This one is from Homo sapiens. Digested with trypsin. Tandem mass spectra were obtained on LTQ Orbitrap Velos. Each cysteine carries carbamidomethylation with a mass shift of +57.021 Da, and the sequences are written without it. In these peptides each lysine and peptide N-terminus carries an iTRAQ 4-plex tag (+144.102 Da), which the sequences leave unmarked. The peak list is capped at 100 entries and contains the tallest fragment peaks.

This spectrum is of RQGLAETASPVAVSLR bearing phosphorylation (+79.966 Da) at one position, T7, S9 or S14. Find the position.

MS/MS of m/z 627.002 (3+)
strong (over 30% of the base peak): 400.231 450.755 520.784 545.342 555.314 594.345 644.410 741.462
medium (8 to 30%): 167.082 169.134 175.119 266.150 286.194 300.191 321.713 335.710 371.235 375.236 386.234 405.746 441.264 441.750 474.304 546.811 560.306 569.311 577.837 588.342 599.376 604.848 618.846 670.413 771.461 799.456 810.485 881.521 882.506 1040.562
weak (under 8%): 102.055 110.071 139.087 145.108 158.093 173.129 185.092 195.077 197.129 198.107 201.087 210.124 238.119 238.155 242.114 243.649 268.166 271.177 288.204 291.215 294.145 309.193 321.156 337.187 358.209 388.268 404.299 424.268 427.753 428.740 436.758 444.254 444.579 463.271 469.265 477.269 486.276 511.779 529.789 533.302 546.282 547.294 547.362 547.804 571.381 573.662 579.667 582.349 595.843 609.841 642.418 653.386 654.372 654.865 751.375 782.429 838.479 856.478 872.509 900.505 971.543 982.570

site: S9 | peptide: RQGLAETAS(ph)PVAVSLR. The assignment to S9 agrees with b7^2+ at 450.755, b7 at 900.505 and b8 at 971.543, while the assignment to T7 does not. ion(s): y5 at 545.342, y6 at 644.410 and y7 at 741.462 | fits: S9 | does not fit: S14.

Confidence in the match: 0.99
Peak assignments: 102.055 (imm. E) | 145.108 (whole tag) | 158.093 (y1-NH3) | 169.134 (PV-CO internal) | 175.119 (y1) | 197.129 (PV internal) | 201.087 (AE internal) | 243.649 (b3^2+) | 268.166 (PVA internal) | 271.177 (y2-NH3) | 288.204 (y2) | 300.191 (b4^2+) | 335.710 (b5^2+) | 358.209 (y3-NH3) | 371.235 (y7^2+) | 375.236 (y3) | 400.231 (b6^2+) | 405.746 (y8-H3PO4^2+) | 441.264 (y9-H3PO4^2+) | 441.750 (b7-H2O^2+) | 450.755 (b7^2+) | 469.265 (b3-NH3) | 474.304 (y4) | 477.269 (b8-H2O^2+) | 520.784 (b9-H3PO4^2+) | 545.342 (y5) | 569.311 (b10-H3PO4^2+) | 571.381 (a4) | 582.349 (b4-NH3) | 594.345 (parent-H3PO4^3+) | 599.376 (b4) | 618.846 (b11-H3PO4^2+) | 642.418 (a5) | 644.410 (y6) | 653.386 (b5-NH3) | 670.413 (b5) | 741.462 (y7) | 771.461 (a6) | 782.429 (b6-NH3) | 799.456 (b6) | 810.485 (y8-H3PO4) | 872.509 (a7) | 881.521 (y9-H3PO4) | 900.505 (b7) | 971.543 (b8) | 982.570 (y10-H3PO4) | 1040.562 (b9-H3PO4)